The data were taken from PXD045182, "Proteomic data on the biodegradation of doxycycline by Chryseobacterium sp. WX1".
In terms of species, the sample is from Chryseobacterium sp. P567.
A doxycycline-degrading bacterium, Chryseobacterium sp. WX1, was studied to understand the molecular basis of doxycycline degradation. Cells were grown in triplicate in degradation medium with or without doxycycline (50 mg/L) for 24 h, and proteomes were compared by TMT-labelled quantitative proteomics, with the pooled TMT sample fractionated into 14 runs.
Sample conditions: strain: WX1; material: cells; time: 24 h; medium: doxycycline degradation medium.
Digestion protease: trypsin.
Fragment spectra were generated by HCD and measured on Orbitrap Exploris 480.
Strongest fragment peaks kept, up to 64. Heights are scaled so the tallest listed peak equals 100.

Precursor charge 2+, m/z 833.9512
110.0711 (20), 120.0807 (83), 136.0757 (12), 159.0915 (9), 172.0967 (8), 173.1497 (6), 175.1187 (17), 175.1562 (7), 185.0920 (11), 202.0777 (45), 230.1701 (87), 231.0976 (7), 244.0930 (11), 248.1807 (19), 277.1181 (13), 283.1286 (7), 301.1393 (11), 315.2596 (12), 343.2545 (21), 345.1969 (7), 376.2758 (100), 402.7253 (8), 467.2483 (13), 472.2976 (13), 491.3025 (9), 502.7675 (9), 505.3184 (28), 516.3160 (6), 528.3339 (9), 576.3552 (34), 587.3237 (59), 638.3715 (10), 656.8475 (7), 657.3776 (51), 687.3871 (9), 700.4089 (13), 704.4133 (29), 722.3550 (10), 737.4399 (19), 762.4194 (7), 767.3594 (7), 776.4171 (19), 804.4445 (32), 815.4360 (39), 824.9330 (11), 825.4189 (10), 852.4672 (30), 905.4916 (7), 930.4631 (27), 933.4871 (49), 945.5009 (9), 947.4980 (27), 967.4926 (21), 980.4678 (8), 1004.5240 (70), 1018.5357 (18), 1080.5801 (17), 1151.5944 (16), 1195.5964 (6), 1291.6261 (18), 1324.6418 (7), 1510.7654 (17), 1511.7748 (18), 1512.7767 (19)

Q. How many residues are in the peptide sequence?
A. The peptide is 10 residues long.

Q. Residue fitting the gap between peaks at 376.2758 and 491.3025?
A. That is a gap of 115.0267, so it matches aspartate (D) (residue mass 115.0269).

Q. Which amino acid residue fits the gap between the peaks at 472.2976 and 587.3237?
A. Observed difference: 115.0261. Matching residue: aspartate (D). Residue mass: 115.0269.

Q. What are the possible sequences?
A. (+229.16)-LEDIN(+0.98)DVFDK(+229.16)
Assignment confidence: high, 99%

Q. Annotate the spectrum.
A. immonium F (120.0807) | cleaved tag (230.1701) | a1 (315.2596) | b1 (343.2545) | y1 (376.2758) | b2 (472.2976) | y2 (491.3025) | b3 (587.3237) | y3 (638.3715) | b4 (700.4089) | y4 (737.4399) | b5 (815.4360) | y5 (852.4672) | b6 (930.4631) | y6 (967.4926) | y7 (1080.5801) | y8 (1195.5964) | b9 (1291.6261) | y9 (1324.6418)

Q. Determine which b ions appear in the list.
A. b1, b2, b3, b4, b5, b6 and b9.

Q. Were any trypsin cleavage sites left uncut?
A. Missed sites: 0.

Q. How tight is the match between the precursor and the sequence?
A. The error is +0.7 ppm relative to the theoretical m/z of 833.9506.

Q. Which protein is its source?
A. alcohol dehydrogenase (adhP, A0A411DJ47, Chryseobacterium indologenes), residues 317 to 326; number of other genes with the same peptide: 1.